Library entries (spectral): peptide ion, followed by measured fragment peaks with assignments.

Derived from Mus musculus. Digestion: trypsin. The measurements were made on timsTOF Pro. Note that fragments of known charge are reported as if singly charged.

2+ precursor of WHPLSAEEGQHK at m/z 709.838
225.119 2
266.116 2
268.069 2
296.149 7 a2
307.112 17
324.141 30 b2
356.141 4
379.103 2
387.627 2
412.227 2 y3
422.200 3
469.247 3 y4
498.261 3
530.252 2
545.749 2
549.776 2
555.157 2
598.289 6 y5
614.241 2
623.733 2
636.307 3
678.822 3
692.774 4
694.761 2
701.793 6
702.272 2
703.348 2
711.862 4
727.329 5 y6
731.355 3
754.365 4
798.372 7 y7
812.372 3
841.412 2
868.369 3 y8-NH3
881.378 2
885.401 5 y8
886.399 5 y8 iso1
887.437 2
906.443 2
949.437 7
955.944 2
967.446 2
996.467 3
998.493 5 y9
1007.461 2 b9
1077.528 4 y10-H2O
1078.517 6 y10-NH3
1079.540 2
1095.537 100 y10
1168.590 2
1214.590 7 y11-H2O
1227.541 3
1232.595 23 y11
1272.575 4 b11
1274.469 5
1305.575 3
1332.685 3
1382.617 4
1384.661 4
1386.552 3
1401.652 22
1418.678 63 prec
1419.558 18
Reliability: 99%

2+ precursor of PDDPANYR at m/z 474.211
278.112 1 int NY
279.094 1
283.136 3
286.144 1
310.657 1 y5(2+)
321.156 2 y2-NH3
328.112 5 b3
338.177 1 y2
361.627 1
370.126 1
398.165 2 int DPAN
399.670 2
408.095 1
411.198 1
418.169 2
427.158 1
452.224 3 y3
466.178 1
466.690 2
468.234 1
476.253 2
499.193 3
523.261 8 y4
547.165 1
549.169 1
570.323 1
572.213 1
585.267 1
602.303 1
603.286 8 y5-NH3
618.195 1
620.312 100 y5
631.234 2
643.242 1
668.249 1
675.324 1
685.295 2
687.266 2
719.394 2
735.339 19 y6
745.265 2
776.274 1
786.351 1
792.265 2
820.302 3
832.363 2 y7-H2O
850.369 30 y7
860.352 2
869.374 2
871.303 1
904.368 1
947.493 2
Reliability: 99%